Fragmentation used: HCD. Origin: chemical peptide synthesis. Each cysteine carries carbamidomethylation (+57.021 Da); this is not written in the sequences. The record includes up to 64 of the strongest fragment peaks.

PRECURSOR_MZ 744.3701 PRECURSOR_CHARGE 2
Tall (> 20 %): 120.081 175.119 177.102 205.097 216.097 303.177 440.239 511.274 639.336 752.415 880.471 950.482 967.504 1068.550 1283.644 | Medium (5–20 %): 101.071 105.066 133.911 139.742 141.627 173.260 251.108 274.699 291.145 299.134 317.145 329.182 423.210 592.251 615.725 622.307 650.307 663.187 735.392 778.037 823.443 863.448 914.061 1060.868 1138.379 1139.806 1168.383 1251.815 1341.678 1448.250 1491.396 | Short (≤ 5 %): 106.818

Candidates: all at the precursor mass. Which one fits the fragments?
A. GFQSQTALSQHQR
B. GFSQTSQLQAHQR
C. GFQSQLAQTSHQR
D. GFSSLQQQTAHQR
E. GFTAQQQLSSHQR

Option: B; peptide: GFSQTSQLQAHQR. For the b and y ions, the match counts are 6 for A, 11 for B, 6 for C, 6 for D and 5 for E.

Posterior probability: 99%
Labelled peaks:
- imm(Q), 101.071
- imm(F), 120.081
- y1, 175.119
- a2, 177.102
- b2, 205.097
- internal-SQ, 216.097
- internal-SQT-18, 299.134
- y2, 303.177
- internal-SQT, 317.145
- internal-SQL, 329.182
- y3-17, 423.210
- y3, 440.239
- y4, 511.274
- y5-17, 622.307
- y5, 639.336
- y6-17, 735.392
- y6, 752.415
- y7-17, 863.448
- y7, 880.471
- y8-17, 950.482
- y8, 967.504
- y9, 1068.550
- y11, 1283.644